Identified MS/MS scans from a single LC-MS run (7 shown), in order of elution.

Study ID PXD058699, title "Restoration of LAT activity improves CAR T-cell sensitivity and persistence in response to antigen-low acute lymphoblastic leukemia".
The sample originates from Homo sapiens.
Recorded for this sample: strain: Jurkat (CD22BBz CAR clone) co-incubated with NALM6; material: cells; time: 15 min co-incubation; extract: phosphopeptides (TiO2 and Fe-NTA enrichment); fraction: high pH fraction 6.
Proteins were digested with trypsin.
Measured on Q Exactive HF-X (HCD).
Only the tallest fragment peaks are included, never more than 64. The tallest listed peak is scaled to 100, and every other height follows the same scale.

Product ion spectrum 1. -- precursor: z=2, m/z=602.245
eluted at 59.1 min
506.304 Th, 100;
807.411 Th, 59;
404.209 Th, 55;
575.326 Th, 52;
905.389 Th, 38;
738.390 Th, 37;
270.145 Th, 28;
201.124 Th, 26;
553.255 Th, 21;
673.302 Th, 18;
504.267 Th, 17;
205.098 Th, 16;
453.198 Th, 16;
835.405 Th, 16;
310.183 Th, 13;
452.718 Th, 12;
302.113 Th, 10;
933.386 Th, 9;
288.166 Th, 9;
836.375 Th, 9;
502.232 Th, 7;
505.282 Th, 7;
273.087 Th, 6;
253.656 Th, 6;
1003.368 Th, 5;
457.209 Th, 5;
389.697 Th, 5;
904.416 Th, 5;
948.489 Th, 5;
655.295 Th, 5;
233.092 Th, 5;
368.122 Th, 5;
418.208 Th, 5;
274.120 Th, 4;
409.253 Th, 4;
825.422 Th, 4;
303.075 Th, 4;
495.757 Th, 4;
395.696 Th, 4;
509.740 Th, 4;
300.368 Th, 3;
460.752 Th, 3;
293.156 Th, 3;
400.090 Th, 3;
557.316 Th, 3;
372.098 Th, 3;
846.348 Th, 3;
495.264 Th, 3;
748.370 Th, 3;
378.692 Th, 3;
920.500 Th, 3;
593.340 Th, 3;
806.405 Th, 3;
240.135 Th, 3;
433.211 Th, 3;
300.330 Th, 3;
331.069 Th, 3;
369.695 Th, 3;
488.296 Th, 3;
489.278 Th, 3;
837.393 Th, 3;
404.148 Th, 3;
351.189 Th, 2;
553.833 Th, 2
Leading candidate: SLS[Phospho]YS[Phospho]PVER[Label:13C(6)]
Confidence: high
Other contenders: n/a
Elemental formula: C39[13C]6H74N12O22P2
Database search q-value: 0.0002
Fragment ions:
b2: 201.124
y4^2: 253.656
b3-H3PO4: 270.145
y5-H3PO4^2: 288.166
y2-NH3: 293.156
int. S[Phospho]Y-CO: 303.075
y2: 310.183
int. S[Phospho]Y: 331.069
b3: 368.122
y6-H3PO4^2: 369.695
y3: 409.253
b4-H3PO4: 433.211
y7-H3PO4^2: 453.198
y4-H2O: 488.296
y4-NH3: 489.278
y4: 506.304
y8-H3PO4^2: 509.740
prec-H3PO4^2: 553.255
y5-H3PO4: 575.326
y5-H2O: 655.295
y5: 673.302
y6-H3PO4: 738.390
y6: 836.375
y7-H3PO4: 905.389
y7: 1003.368

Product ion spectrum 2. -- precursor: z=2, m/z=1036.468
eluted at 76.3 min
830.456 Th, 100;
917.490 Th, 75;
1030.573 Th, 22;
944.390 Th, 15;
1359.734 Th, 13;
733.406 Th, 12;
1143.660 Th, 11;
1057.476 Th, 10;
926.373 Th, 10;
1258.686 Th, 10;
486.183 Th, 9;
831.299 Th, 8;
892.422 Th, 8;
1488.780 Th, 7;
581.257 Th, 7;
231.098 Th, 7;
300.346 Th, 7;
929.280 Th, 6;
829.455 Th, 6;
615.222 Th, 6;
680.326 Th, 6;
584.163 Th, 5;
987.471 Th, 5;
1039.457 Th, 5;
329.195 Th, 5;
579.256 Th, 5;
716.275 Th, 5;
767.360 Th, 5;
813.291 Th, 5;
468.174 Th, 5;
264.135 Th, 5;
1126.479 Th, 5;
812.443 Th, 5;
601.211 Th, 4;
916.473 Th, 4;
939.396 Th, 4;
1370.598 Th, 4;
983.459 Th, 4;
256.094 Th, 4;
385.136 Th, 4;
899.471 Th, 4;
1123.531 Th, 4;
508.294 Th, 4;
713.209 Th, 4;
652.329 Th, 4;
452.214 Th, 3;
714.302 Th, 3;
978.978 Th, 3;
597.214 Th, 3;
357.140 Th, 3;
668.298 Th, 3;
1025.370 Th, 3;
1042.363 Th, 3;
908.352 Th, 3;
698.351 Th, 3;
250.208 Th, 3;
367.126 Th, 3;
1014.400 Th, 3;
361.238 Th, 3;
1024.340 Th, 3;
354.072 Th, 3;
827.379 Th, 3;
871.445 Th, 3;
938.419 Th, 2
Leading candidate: TES[Phospho]GEETDLISPPQEEVK[Label:2H(4)]
Confidence: fairly high
Other contenders: T[Phospho]ESGEETDLISPPQEEVK[Label:2H(4)] (very low)
The fragments leave the site open.
Elemental formula: C83H131[2H]4N20O39P
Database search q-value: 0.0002
Fragment ions (first sequence):
b2: 231.098
y2: 250.208
int. ES[Phospho]G: 354.072
b4-H3PO4: 357.140
y3-H2O: 361.238
int. PPQE: 452.214
b5-H3PO4: 486.183
y4: 508.294
int. PPQEE: 581.257
b5: 584.163
b6-H3PO4: 615.222
int. PPQEEV: 680.326
b6: 713.209
b7-H3PO4: 716.275
y6: 733.406
y7-H2O: 812.443
y7: 830.456
b8-H3PO4: 831.299
y8-H2O: 899.471
y8: 917.490
b8: 929.280
b9-H3PO4: 944.390
prec-H3PO4^2: 987.471
y9: 1030.573
b9: 1042.363
b10-H3PO4: 1057.476
y10: 1143.660
y11: 1258.686
y12: 1359.734
y13: 1488.780

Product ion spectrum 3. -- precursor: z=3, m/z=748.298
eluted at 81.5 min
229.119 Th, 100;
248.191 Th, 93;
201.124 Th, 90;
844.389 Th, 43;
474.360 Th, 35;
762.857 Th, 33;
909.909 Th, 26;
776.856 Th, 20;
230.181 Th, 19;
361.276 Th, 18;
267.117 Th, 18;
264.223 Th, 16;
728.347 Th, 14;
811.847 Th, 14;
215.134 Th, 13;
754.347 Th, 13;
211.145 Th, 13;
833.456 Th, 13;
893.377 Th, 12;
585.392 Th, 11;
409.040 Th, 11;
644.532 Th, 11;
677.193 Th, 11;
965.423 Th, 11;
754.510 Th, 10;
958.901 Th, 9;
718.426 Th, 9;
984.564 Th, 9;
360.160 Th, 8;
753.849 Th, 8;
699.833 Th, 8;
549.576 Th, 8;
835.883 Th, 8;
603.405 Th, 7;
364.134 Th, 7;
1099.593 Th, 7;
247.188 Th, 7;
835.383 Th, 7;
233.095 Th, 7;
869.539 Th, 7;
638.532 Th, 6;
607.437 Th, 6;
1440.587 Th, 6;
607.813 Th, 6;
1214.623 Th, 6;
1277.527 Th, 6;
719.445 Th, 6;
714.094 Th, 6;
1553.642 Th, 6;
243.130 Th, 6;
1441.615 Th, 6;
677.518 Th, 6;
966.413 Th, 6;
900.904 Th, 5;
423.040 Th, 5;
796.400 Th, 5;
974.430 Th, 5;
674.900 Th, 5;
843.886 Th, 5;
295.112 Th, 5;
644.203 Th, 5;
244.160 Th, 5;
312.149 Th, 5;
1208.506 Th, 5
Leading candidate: VEMYS[Phospho]GS[Phospho]DDDDDFNK[Label:2H(4)]LPK[Label:2H(4)]
Confidence: high
Other contenders: n/a
Elemental formula: C88H125[2H]8N21O41P2S
Fragment ions:
a2: 201.124
int. LP: 211.145
b2: 229.119
y2-H2O: 230.181
y2: 248.191
int. MY-CO: 267.117
int. MY: 295.112
b3: 360.160
y3: 361.276
y5: 607.437
y10^2: 607.813
y12-H3PO4^2: 699.833
y13-H3PO4^2: 728.347
y6: 754.510
y14-H3PO4^2: 811.847
y7: 869.539
y15-H3PO4^2: 893.377
y16-H3PO4^2: 958.901
y8: 984.564
y9: 1099.593
y10: 1214.623

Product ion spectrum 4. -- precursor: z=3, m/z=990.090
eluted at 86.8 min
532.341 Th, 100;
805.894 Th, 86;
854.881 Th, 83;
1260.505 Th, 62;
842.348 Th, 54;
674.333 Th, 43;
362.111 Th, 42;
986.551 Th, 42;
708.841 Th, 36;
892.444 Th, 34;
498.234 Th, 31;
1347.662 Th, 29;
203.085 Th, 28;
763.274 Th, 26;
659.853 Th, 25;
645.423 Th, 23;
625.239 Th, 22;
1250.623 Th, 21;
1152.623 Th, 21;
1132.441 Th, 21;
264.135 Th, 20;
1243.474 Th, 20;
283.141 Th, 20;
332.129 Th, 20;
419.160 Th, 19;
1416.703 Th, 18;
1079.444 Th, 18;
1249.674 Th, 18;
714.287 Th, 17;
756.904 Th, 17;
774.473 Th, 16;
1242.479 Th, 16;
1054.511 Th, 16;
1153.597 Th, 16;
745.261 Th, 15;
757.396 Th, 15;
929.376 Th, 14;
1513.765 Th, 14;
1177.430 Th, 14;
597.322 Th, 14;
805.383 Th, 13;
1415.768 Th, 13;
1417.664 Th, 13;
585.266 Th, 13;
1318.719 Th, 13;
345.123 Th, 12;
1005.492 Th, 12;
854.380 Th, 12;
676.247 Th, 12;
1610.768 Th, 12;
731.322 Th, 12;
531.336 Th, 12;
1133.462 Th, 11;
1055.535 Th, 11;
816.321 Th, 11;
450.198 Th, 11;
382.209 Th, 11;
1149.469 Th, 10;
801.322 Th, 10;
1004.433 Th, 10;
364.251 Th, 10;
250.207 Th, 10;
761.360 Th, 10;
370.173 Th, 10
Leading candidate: MAESPC[Carbamidomethyl]SPSGQQPPS[Phospho]PPS[Phospho]PDELPANVK[Label:2H(4)]
Confidence: high
Other contenders: n/a
Elemental formula: C118H184[2H]4N32O49P2S2
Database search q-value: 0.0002
Fragment ions:
b2: 203.085
y2: 250.207
int. PAN: 283.141
b3: 332.129
int. SPC[Carbamidomethyl]: 345.123
int. PPS[Phospho]: 362.111
y3: 364.251
int. PSGQ: 370.173
int. PANV: 382.209
b4: 419.160
int. PSGQQ: 498.234
y5: 532.341
y6: 645.423
y12^2: 674.333
b6: 676.247
y13-H3PO4^2: 708.841
b7-H2O: 745.261
b7: 763.274
y7: 774.473
y15-H3PO4^2: 805.894
y15^2: 854.881
y9: 986.551
y20-H3PO4^2: 1054.511
b11: 1132.441
y11-H3PO4: 1152.623
b12-H2O: 1242.479
b12-NH3: 1243.474
y12-H3PO4: 1249.674
b12: 1260.505
y12: 1347.662
y15-H3PO4: 1610.768

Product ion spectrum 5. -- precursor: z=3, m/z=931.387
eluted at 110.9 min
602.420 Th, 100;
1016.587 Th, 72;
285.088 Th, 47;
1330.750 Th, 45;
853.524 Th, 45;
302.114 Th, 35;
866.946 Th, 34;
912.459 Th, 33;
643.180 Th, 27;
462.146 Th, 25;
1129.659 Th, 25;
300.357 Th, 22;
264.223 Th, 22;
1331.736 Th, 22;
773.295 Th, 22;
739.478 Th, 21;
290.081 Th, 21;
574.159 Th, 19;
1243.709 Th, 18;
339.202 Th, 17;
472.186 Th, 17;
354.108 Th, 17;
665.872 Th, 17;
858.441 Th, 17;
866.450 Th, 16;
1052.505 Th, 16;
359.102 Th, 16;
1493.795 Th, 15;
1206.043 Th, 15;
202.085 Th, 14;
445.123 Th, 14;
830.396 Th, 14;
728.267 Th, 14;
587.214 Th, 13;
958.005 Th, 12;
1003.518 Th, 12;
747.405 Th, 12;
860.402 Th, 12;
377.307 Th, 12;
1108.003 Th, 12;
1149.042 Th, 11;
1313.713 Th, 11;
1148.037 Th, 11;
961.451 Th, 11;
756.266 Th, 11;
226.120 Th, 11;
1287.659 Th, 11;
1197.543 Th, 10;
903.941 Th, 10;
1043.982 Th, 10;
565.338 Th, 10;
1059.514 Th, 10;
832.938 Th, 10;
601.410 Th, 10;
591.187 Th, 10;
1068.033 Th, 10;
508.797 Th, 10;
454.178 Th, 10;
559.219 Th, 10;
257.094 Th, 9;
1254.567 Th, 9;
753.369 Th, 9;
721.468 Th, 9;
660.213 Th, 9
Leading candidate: WDC[Carbamidomethyl]ES[Phospho]IC[Carbamidomethyl]S[Phospho]TYSNLYNHPQLIK[Label:2H(4)]
Confidence: fairly high
Other contenders: WDC[Carbamidomethyl]ES[Phospho]IC[Carbamidomethyl]ST[Phospho]YSNLYNHPQLIK[Label:2H(4)] (very low)
The fragments leave the site open.
Elemental formula: C115H168[2H]4N30O43P2S2
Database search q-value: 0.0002
Fragment ions (first sequence):
int. PQ: 226.120
y2: 264.223
int. C[Carbamidomethyl]E: 290.081
b2: 302.114
int. PQL: 339.202
y3: 377.307
b3: 462.146
y8^2: 508.797
y9^2: 565.338
b4: 591.187
y5: 602.420
b5-H3PO4: 660.213
y11^2: 665.872
y6: 739.478
y12^2: 747.405
b6-H3PO4: 773.295
y7: 853.524
y15-H3PO4^2: 912.459
y15^2: 961.451
y8: 1016.587
y17-H3PO4^2: 1052.505
y9: 1129.659
y10: 1243.709
y20-H3PO4^2: 1254.567
y11-NH3: 1313.713
y11: 1330.750
y12: 1493.795

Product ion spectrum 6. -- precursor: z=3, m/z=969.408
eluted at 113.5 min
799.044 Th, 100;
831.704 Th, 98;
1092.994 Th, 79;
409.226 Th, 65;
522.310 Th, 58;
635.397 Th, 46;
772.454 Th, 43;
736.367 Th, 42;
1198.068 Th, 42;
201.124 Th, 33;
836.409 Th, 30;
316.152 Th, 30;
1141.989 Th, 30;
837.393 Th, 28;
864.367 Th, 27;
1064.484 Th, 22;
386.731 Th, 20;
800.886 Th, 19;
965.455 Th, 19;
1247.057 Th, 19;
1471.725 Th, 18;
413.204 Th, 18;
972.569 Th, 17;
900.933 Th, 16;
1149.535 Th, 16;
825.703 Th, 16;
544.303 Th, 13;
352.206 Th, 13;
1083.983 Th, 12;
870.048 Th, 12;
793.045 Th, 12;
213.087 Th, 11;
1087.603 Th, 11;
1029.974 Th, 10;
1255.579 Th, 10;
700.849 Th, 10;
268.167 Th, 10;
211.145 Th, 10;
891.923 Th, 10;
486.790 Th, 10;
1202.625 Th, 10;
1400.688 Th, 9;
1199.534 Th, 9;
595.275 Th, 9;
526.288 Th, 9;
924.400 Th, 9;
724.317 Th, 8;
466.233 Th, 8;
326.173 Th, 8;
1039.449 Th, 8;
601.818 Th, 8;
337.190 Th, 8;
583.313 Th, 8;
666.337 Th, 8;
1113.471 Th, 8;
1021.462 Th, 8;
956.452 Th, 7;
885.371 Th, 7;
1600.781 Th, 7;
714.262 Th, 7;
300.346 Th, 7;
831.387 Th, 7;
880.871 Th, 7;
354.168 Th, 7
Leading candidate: SLDPLGS[Phospho]EEEAEAS[Phospho]EDDSLHLLGGGGR[Label:13C(6)]
Confidence: high
Other contenders: n/a
Elemental formula: C106[13C]6H180N32O54P2
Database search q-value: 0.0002
Fragment ions:
b2: 201.124
int. PL: 211.145
int. DP: 213.087
int. PLG: 268.167
b3: 316.152
int. LDP: 326.173
y4: 352.206
y8^2: 386.731
y5: 409.226
b4: 413.204
y10^2: 486.790
y6: 522.310
b5: 526.288
y11^2: 544.303
b6: 583.313
y12^2: 601.818
y7: 635.397
y13^2: 666.337
y14-H3PO4^2: 700.849
y15-H3PO4^2: 736.367
y8: 772.454
y16-H3PO4^2: 800.886
y17-H3PO4^2: 836.409
y24^3: 864.367
y18-H3PO4^2: 900.933
y19-H3PO4^2: 965.455
y10: 972.569
y20-H3PO4^2: 1029.974
y11: 1087.603
y21-H3PO4^2: 1113.471
y22-H3PO4^2: 1141.989
y12: 1202.625
y24-H3PO4^2: 1247.057
y14-H3PO4: 1400.688
y15-H3PO4: 1471.725
y16-H3PO4: 1600.781

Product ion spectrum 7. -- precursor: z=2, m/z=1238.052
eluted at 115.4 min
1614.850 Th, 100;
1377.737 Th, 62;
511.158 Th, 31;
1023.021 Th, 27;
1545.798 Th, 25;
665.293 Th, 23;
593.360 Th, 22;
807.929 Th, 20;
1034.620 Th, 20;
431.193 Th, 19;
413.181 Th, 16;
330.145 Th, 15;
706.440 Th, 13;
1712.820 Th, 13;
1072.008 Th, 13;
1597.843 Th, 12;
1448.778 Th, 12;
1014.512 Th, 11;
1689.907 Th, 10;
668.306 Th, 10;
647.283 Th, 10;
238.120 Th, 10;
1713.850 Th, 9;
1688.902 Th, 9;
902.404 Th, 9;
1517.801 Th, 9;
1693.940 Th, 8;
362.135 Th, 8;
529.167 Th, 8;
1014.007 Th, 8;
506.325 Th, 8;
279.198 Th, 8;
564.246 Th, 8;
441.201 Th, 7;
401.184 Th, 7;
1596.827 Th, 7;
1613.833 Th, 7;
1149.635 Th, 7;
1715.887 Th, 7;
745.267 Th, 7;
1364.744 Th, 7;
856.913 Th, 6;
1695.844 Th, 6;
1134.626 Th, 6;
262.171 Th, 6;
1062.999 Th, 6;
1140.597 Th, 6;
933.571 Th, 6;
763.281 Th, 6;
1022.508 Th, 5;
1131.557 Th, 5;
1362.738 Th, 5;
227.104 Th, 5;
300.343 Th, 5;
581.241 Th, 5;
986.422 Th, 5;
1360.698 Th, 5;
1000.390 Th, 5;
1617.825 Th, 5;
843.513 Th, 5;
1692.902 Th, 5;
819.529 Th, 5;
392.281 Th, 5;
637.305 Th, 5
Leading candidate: YAPS[Phospho]YTPS[Phospho]APMDTNLLSNIQK[Label:2H(4)]
Confidence: fairly high
Other contenders: n/a
Elemental formula: C102H157[2H]4N25O40P2S
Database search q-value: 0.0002
Fragment ions:
y2-NH3: 262.171
y2: 279.198
y3: 392.281
b4-H3PO4: 401.184
y4: 506.325
int. PS[Phospho]YT: 529.167
b5-H3PO4: 564.246
y5: 593.360
b6-H3PO4: 665.293
y6: 706.440
b6-H2O: 745.267
b6: 763.281
y15-H3PO4^2: 807.929
y7: 819.529
y15^2: 856.913
y8: 933.571
b9-H3PO4: 1000.390
y9: 1034.620
y19-H3PO4^2: 1072.008
y10: 1149.635
y12-NH3: 1360.698
y12: 1377.737
y13: 1448.778
y14-H3PO4: 1517.801
y15-H3PO4: 1614.850
y15: 1712.820
y16-H3PO4: 1715.887